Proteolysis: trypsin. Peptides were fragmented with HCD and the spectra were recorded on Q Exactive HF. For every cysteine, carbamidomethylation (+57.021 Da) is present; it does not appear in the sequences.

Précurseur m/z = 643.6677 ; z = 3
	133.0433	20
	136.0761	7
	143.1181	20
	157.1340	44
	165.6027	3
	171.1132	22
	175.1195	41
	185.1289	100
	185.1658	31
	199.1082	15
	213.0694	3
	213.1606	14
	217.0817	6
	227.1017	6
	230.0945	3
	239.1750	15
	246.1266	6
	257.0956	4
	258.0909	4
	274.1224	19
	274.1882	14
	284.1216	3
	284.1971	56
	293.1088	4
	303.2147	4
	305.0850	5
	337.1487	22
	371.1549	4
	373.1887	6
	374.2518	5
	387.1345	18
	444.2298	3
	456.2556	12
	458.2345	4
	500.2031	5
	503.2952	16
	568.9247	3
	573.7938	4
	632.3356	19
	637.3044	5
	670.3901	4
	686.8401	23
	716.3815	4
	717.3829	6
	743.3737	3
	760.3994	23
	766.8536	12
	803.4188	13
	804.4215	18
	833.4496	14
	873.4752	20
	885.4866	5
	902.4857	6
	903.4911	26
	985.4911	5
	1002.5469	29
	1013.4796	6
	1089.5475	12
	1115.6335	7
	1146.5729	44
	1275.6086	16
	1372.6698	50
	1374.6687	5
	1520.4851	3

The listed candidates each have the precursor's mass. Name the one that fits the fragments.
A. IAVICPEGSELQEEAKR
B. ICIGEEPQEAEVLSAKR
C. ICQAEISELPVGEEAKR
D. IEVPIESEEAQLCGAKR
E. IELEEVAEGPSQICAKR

Pick A, IAVICPEGSELQEEAKR. The counts of b and y ions that match are 16 for A, 7 for B, 7 for C, 4 for D and 3 for E.

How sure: very strong
Ions assigned: C(cam) immonium at 133.0433; internal AV-CO at 143.1181; a2 at 157.1340; internal AV at 171.1132; y1 at 175.1195; b2 at 185.1289; internal VI-CO at 185.1658; internal PE-CO at 199.1082; internal VI at 213.1606; internal SE at 217.0817; internal PE at 227.1017; internal CP-CO at 230.0945; internal IC-CO at 246.1266; internal CP at 258.0909; internal IC at 274.1224; b3 at 284.1971; y2 at 303.2147; internal PEGS at 371.1549; internal VIC at 373.1887; y3 at 374.2518; internal CPE at 387.1345; internal AVIC at 444.2298; internal PEGSE at 500.2031; y4 at 503.2952; y10++ at 573.7938; y5 at 632.3356; y12++ at 686.8401; y6-NH3 at 743.3737; y6 at 760.3994; y13++ at 766.8536; y7 at 873.4752; y8-NH3 at 985.4911; y9 at 1089.5475; y10 at 1146.5729; y11 at 1275.6086; y12 at 1372.6698